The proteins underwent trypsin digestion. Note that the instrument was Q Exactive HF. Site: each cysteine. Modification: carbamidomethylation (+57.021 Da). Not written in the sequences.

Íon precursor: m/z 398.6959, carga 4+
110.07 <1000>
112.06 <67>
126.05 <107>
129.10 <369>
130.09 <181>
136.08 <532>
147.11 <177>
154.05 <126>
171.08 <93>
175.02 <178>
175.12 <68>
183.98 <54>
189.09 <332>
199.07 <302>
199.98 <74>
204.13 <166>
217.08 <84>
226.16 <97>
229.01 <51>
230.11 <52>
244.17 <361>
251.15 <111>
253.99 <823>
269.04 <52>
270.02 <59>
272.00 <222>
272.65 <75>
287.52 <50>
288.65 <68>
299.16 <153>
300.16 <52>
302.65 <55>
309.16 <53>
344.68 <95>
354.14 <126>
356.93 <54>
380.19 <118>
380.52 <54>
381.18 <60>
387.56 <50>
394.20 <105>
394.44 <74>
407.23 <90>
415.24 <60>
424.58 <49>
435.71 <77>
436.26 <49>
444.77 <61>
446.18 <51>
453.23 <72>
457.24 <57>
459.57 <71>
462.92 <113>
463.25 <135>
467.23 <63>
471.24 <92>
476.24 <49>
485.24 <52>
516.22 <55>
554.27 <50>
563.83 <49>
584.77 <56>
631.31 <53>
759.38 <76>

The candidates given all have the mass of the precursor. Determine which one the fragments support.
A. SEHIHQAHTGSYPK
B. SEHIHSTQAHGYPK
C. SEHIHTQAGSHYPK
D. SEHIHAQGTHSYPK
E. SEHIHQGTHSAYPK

SEHIHTQAGSHYPK, candidate C.

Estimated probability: 99%
Fragment matches: 110.07 (immonium H), 129.10 (y1-H2O), 130.09 (y1-NH3), 136.08 (immonium Y), 147.11 (y1), 189.09 (a2), 199.07 (b2-H2O), 217.08 (b2), 226.16 (y2-H2O), 230.11 (int(TQ)), 244.17 (y2), 251.15 (int(HI)), 272.65 (y4^2), 302.65 (b5^2), 344.68 (y6^2), 354.14 (b3), 380.19 (y7^2), 394.20 (prec-H2O^4), 394.44 (prec-H2O^4 13C), 407.23 (y3), 435.71 (y8-NH3^2), 467.23 (b4), 554.27 (y10-H2O^2), 759.38 (y7)